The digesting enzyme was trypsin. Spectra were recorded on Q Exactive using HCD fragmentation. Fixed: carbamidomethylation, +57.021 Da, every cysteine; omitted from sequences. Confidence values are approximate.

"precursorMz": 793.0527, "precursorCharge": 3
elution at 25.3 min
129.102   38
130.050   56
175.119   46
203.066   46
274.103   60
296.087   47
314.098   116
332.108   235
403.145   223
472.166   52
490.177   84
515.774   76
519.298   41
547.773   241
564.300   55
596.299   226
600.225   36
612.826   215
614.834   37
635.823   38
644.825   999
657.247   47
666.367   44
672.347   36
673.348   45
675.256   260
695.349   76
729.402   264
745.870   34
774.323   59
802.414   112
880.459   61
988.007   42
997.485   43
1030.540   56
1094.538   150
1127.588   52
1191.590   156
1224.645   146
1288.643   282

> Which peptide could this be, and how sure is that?
[Acetyl]-SSDASQGVITTPPPPSM[Oxidation]PHKER
P(correct): 0.99

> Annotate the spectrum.
175.119 -> y1, 666.367 -> y5, 997.485 -> y8, 1094.538 -> y9, 547.773 -> y9++, 1191.590 -> y10, 596.299 -> y10++, 1288.643 -> y11, 644.825 -> y11++, 695.349 -> y12++, 745.870 -> y13++, 802.414 -> y14++, 880.459 -> y16++, 988.007 -> y18++, 130.050 -> b1, 332.108 -> b3, 403.145 -> b4, 490.177 -> b5, 675.256 -> b7, 774.323 -> b8, 1030.540 -> y9-CH4SO, 515.774 -> y9-CH4SO++, 1127.588 -> y10-CH4SO, 564.300 -> y10-CH4SO++, 1224.645 -> y11-CH4SO, 612.826 -> y11-CH4SO++, 635.823 -> y11-H2O++, 314.098 -> b3-H2O, 472.166 -> b5-H2O, 600.225 -> b6-H2O, 657.247 -> b7-H2O, 203.066 -> internal-SD, 274.103 -> internal-SDA

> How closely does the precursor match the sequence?
We calculate m/z 793.0533, so the error is -0.7 ppm.

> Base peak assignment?
The peak at m/z 644.825 is assigned to y11++, which represents the last 11 residues (PPPPSMPHKER), charge 2+.